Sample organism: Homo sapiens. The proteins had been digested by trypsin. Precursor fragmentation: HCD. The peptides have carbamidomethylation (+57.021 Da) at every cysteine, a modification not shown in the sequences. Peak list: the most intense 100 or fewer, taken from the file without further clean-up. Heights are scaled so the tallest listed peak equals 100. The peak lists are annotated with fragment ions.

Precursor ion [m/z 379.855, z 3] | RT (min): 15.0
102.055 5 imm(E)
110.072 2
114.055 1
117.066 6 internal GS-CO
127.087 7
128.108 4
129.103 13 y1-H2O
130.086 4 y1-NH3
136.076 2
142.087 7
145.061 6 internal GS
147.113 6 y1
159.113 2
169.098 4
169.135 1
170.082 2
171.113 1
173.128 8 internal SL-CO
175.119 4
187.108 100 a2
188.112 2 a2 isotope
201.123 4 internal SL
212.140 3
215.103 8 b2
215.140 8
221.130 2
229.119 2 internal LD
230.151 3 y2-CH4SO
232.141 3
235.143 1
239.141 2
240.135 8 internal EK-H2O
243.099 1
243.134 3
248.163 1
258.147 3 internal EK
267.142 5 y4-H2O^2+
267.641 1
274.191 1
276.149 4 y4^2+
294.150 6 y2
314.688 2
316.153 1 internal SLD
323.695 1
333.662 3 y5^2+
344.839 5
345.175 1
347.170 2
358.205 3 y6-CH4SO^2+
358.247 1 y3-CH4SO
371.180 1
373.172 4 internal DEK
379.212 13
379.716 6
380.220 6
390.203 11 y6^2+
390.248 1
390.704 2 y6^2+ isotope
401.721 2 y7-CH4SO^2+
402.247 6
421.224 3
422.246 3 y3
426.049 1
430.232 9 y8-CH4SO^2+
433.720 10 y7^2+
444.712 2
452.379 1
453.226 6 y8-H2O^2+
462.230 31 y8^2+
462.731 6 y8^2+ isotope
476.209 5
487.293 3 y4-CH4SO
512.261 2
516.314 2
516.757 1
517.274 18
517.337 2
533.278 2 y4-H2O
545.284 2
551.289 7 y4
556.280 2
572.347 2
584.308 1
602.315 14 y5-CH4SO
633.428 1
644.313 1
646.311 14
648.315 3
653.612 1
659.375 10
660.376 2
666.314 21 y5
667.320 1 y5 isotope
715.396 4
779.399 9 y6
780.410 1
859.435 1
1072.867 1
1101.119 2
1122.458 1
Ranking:
#1 DVGSLDEKM(ox)K (very high, 99%)
PTMs: oxidation on M9
Molecular formula: C46H80N12O19S
Monoisotopic mass: 1136.5383 Da
Matched intensity: 63%
From protein: Protein S100-A13 (S100A13, Q99584)
Position in protein: 52-61
Order not shown by the fragments: D1-V2